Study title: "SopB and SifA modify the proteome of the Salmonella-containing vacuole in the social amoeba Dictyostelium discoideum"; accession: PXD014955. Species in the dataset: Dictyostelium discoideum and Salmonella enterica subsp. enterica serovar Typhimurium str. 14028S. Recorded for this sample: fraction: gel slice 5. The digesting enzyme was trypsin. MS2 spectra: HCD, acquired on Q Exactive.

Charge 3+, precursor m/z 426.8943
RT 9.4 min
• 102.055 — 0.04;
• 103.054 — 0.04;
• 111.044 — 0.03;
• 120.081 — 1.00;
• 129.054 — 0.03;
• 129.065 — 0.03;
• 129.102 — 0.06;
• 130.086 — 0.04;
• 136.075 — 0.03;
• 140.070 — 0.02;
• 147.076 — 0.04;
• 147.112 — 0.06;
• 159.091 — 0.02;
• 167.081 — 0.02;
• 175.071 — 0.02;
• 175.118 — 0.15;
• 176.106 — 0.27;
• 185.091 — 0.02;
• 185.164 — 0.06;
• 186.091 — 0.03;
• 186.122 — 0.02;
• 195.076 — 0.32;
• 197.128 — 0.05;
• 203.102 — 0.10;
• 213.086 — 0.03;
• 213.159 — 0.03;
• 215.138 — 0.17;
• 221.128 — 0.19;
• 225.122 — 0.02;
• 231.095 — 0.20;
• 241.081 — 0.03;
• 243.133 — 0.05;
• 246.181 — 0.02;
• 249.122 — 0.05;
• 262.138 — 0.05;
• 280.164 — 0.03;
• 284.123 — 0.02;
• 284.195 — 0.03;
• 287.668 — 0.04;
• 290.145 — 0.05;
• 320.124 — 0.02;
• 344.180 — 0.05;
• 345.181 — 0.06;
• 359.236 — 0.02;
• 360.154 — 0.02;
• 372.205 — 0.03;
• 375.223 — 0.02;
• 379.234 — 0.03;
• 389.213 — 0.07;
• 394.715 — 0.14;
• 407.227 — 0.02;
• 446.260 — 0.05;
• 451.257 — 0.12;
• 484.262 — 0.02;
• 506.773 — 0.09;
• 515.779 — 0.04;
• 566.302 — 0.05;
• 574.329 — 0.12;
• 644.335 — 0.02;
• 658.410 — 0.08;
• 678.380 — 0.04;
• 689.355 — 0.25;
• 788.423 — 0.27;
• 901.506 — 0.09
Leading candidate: FTEIVDK(cam)VDR (0.90)
Formula: C56H91N15O19 | Monoisotopic mass: 1277.6616 Da | Error: -0.4 ppm | Bonds covered: 9 of 9 | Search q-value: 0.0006 | Precursor neutral mass: 1277.661 Da
Ions assigned: Imm-E 102.055 | Imm-F 120.081 | y_1 175.118 | internal IV-CO 185.164 | internal TE-CO 203.102 | internal TE-H2O 213.086 | internal IV 213.159 | internal EI-CO 215.138 | a_2 221.128 | internal EI-H2O 225.122 | internal TE 231.095 | internal EI 243.133 | b_2 249.122 | y_4++ 287.668 | y_2 290.145 | internal TEI 344.180 | y_5++ 345.181 | b_3-H2O 360.154 | y_3 389.213 | y_6++ 394.715 | y_7++ 451.257 | y_8-H2O++ 506.773 | y_8++ 515.779 | y_9++ 566.302 | y_4 574.329 | y_5 689.355 | y_6 788.423 | y_7 901.506